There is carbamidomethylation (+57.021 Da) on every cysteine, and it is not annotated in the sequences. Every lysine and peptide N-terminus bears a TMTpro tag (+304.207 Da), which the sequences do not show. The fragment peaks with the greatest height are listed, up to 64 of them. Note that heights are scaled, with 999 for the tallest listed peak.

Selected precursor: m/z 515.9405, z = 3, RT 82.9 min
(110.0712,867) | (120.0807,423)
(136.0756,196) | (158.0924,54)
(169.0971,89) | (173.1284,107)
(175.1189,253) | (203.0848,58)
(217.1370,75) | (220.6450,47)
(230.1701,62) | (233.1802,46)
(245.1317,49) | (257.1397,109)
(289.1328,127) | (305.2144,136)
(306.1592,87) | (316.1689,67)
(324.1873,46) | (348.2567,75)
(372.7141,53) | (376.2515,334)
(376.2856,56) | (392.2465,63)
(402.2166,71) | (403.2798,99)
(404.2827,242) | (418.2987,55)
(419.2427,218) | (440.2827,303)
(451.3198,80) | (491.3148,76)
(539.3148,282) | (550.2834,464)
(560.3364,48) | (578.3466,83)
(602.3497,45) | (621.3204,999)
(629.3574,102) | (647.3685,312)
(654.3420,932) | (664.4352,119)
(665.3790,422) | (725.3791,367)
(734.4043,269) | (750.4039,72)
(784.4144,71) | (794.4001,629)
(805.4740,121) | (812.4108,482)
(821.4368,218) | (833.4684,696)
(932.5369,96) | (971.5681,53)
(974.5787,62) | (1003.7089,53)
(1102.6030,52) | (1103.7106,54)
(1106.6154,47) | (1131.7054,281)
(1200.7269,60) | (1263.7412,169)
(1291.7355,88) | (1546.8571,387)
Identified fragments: 175.1189 y1 +R | 306.1592 y2 +M | 419.2427 y3 +L | 550.2834 y4 +M | 621.3204 y5 +A | 734.4043 y6 +L | 821.4368 y7 +S | 376.2515 b1 +A | 539.3148 b2 +Y | 654.3420 b3 +D | 725.3791 b4 +A | 812.4108 b5 +S | 158.0924 y1-NH3 | 289.1328 y2-NH3 | 402.2166 y3-NH3 | 794.4001 b5-H2O | 348.2567 a1 | 784.4144 a5 | 203.0848 int. AM | 217.1370 int. ML-CO | 245.1317 int. ML | 316.1689 int. LAM | 136.0756 imm(Y) | 305.2144 tag ion
Match: AYDASLAMLMR, 99%
Precursor error: -1.2 ppm
Share of listed intensity explained: 51%
Source protein: Translation initiation factor eIF2B subunit gamma (Eif2b3, P70541)
Taxon: Rattus norvegicus
Observed mass: 1544.800 Da
Order not shown by the fragments: none

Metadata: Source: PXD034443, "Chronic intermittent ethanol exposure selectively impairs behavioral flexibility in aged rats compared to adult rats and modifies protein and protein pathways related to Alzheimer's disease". Taxonomy: Rattus norvegicus. Sample details: material: hippocampus; time: aged (70 weeks old at start); tmt mix: ethanol gavage and water gavage rats; fraction: 8. The protease here was trypsin. The mass spectrometer used for acquisition was Q Exactive HF.